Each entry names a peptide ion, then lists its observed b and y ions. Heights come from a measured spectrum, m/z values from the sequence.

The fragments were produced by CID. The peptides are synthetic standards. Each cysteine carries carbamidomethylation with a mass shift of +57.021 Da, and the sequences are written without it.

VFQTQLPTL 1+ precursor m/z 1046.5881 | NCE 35
	[330.2024, 2] (y3)
	[375.2027, 2] (b3)
	[443.2864, 4] (y4)
	[476.2504, 2] (b4)
	[571.3450, 5] (y5)
	[604.3090, 8] (b5)
	[672.3926, 7] (y6)
	[717.3930, 100] (b6)
	[800.4512, 2] (y7)
	[814.4457, 1] (b7)
	[915.4935, 9] (b8)

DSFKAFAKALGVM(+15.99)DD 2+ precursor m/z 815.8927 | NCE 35
	[350.1347, 1] (b3)
	[396.1071, 39] (y3)
	[448.2372, 1] (b8++)
	[478.2296, 12] (b4)
	[483.7558, 1] (b9++)
	[495.1755, 5] (y4)
	[540.2979, 4] (b10++)
	[541.7630, 3] (y10++)
	[549.2667, 28] (b5)
	[552.1970, 27] (y5)
	[568.8086, 5] (b11++)
	[577.2816, 1] (y11++)
	[618.3428, 9] (b12++)
	[641.3290, 19] (y12++)
	[665.2811, 27] (y6)
	[691.8605, 19] (b13++)
	[696.3351, 31] (b6)
	[714.8632, 16] (y13++)
	[736.3182, 34] (y7)
	[749.3740, 89] (b14++)
	[758.3792, 100] (y14++)
	[767.3723, 42] (b7)
	[864.4131, 31] (y8)
	[895.4672, 22] (b8)
	[935.4503, 45] (y9)
	[966.5043, 24] (b9)
	[1079.5884, 93] (b10)
	[1082.5187, 72] (y10)
	[1136.6099, 14] (b11)
	[1153.5558, 73] (y11)
	[1235.6783, 45] (b12)
	[1281.6508, 4] (y12)
	[1382.7137, 1] (b13)
	[1428.7191, 1] (y13)

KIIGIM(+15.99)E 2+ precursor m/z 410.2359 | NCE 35
	[148.0604, 10] (y1)
	[242.1863, 12] (b2)
	[295.0958, 93] (y2)
	[336.7093, 17] (b6++)
	[355.2704, 56] (b3)
	[465.2014, 51] (y4)
	[525.3759, 100] (b5)
	[578.2854, 23] (y5)
	[672.4113, 28] (b6)

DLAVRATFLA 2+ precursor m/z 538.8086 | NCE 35
	[203.1390, 6] (y2)
	[229.1183, 7] (b2)
	[300.1554, 8] (b3)
	[350.2074, 17] (y3)
	[399.2238, 6] (b4)
	[424.7531, 7] (y8++)
	[437.7427, 17] (b8++)
	[451.2551, 5] (y4)
	[481.2951, 15] (y9++)
	[494.2847, 100] (b9++)
	[522.2922, 10] (y5)
	[555.3250, 6] (b5)
	[626.3621, 4] (b6)
	[678.3933, 13] (y6)
	[727.4097, 36] (b7)
	[777.4617, 9] (y7)
	[848.4988, 17] (y8)
	[874.4781, 33] (b8)
	[987.5622, 3] (b9)

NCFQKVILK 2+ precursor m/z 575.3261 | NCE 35
	[260.1969, 34] (y2)
	[275.0808, 36] (b2)
	[373.2809, 32] (y3)
	[389.1892, 3] (b6++)
	[422.1493, 19] (b3)
	[438.2893, 19] (y7++)
	[445.7313, 6] (b7++)
	[472.3493, 25] (y4)
	[502.2733, 6] (b8++)
	[518.3046, 100] (y8++)
	[550.2078, 17] (b4)
	[600.4443, 29] (y5)
	[678.3028, 9] (b5)
	[728.5029, 32] (y6)
	[777.3712, 34] (b6)
	[875.5713, 83] (y7)
	[890.4553, 70] (b7)
	[1003.5394, 47] (b8)
	[1035.6019, 1] (y8)

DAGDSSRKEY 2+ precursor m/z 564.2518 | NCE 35
	[182.0812, 3] (y1)
	[187.0713, 5] (b2)
	[244.0928, 3] (b3)
	[359.1198, 6] (b4)
	[385.1956, 13] (y6++)
	[409.1936, 2] (b8++)
	[439.2187, 6] (y3)
	[442.7090, 7] (y7++)
	[446.1518, 2] (b5)
	[471.2198, 44] (y8++)
	[473.7149, 53] (b9++)
	[506.7383, 100] (y9++)
	[533.1838, 3] (b6)
	[595.3198, 2] (y4)
	[682.3519, 7] (y5)
	[689.2849, 5] (b7)
	[769.3839, 25] (y6)
	[817.3799, 12] (b8)
	[884.4108, 5] (y7)
	[941.4323, 12] (y8)
	[946.4225, 3] (b9)

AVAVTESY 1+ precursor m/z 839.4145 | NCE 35
	[242.1499, 3] (b3)
	[269.1132, 8] (y2)
	[341.2183, 16] (b4)
	[398.1558, 4] (y3)
	[442.2660, 23] (b5)
	[499.2035, 39] (y4)
	[571.3086, 90] (b6)
	[598.2719, 26] (y5)
	[658.3406, 100] (b7)
	[669.3090, 29] (y6)

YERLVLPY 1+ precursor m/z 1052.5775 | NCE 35
	[392.2180, 6] (y3)
	[449.2143, 35] (b3)
	[491.2864, 1] (y4)
	[562.2984, 18] (b4)
	[661.3668, 42] (b5)
	[760.4716, 97] (y6)
	[774.4509, 93] (b6)
	[871.5036, 33] (b7)
	[889.5142, 100] (y7)

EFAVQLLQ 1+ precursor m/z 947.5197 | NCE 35
	[447.2238, 2] (b4)
	[501.3031, 10] (y4)
	[575.2824, 6] (b5)
	[600.3715, 4] (y5)
	[671.4086, 8] (y6)
	[688.3665, 34] (b6)
	[801.4505, 100] (b7)

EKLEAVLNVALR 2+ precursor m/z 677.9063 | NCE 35
	[258.1448, 12] (b2)
	[288.2030, 12] (y2)
	[335.6921, 12] (b6++)
	[359.2401, 19] (y3)
	[371.2289, 23] (b3)
	[458.3085, 14] (y4)
	[500.2715, 14] (b4)
	[571.3086, 9] (b5)
	[572.3515, 63] (y5)
	[613.3850, 26] (y11++)
	[670.3770, 14] (b6)
	[685.4355, 100] (y6)
	[783.4611, 14] (b7)
	[784.5040, 84] (y7)
	[855.5411, 95] (y8)
	[897.5040, 5] (b8)
	[984.5837, 81] (y9)
	[996.5724, 7] (b9)
	[1067.6095, 9] (b10)
	[1097.6677, 86] (y10)
	[1180.6936, 7] (b11)

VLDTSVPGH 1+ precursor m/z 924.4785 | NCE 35
	[310.1510, 100] (y3)
	[328.1867, 1] (b3)
	[409.2194, 5] (y4)
	[429.2344, 1] (b4)
	[496.2514, 6] (y5)
	[516.2664, 4] (b5)
	[597.2991, 41] (y6)
	[615.3348, 18] (b6)
	[712.3260, 9] (y7)
	[769.4091, 4] (b8)
	[825.4101, 3] (y8)